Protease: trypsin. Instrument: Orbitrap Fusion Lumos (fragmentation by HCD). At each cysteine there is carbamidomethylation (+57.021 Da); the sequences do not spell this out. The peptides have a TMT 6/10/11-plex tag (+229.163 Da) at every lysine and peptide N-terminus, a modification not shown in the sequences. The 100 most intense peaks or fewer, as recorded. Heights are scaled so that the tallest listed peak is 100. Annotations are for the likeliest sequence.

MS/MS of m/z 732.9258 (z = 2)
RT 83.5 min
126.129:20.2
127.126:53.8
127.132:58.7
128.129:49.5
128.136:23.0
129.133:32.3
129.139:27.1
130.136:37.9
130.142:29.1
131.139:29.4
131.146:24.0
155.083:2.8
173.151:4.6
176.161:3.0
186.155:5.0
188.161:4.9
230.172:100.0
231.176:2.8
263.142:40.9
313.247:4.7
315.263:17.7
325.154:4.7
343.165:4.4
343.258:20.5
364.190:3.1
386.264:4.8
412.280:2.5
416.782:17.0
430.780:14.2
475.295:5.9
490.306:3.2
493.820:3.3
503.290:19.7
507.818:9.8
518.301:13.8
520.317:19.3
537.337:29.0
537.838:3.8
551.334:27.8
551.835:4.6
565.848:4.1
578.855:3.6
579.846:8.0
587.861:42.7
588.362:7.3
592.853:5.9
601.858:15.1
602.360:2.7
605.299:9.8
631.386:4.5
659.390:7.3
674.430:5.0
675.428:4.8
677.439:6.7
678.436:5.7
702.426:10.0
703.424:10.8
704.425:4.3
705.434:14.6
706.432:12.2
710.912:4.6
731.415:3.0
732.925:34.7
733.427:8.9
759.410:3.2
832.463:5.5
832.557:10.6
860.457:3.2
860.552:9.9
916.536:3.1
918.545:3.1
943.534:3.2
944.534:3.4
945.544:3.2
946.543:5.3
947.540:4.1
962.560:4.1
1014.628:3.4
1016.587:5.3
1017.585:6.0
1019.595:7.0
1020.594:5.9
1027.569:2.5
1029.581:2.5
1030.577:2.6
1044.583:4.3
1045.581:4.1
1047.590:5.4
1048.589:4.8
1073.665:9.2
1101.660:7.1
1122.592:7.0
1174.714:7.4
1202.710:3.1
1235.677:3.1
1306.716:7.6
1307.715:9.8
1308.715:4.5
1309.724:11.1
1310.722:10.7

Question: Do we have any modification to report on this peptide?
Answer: Modifications to report: none.

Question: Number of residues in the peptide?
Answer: The peptide has 9 residues.

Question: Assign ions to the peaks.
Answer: intact tag (230.17), reporter ion (127.13), reporter ion (127.13), reporter ion (128.13), y2 (263.14), reporter ion (130.14), parent^2 (732.93), reporter ion (129.13), reporter ion (131.14), reporter ion (130.14), b6^2 (551.33), reporter ion (129.14), reporter ion (131.15), reporter ion (128.14), b1 (343.26), reporter ion (126.13), b2 (503.29), a1 (315.26), b7^2 (601.86), a3 (832.56), b3 (860.55), y6 (605.30), b5^2 (507.82), a6 (1073.67), parent^2 13C (733.43), a7 (1174.71), b6 (1101.66), y8 (1122.59), b7-18^2 (592.85), a2 (475.30), b6^2 13C (551.84), int. PGST (343.17), y7 (962.56), b5 (1014.63), b7 (1202.71), y3 (364.19), intact tag 13C (231.18), b7^2 13C (602.36)

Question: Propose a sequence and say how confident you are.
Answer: ICKPGSTPF
Certainty: near certain

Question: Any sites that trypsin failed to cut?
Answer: Count: 0.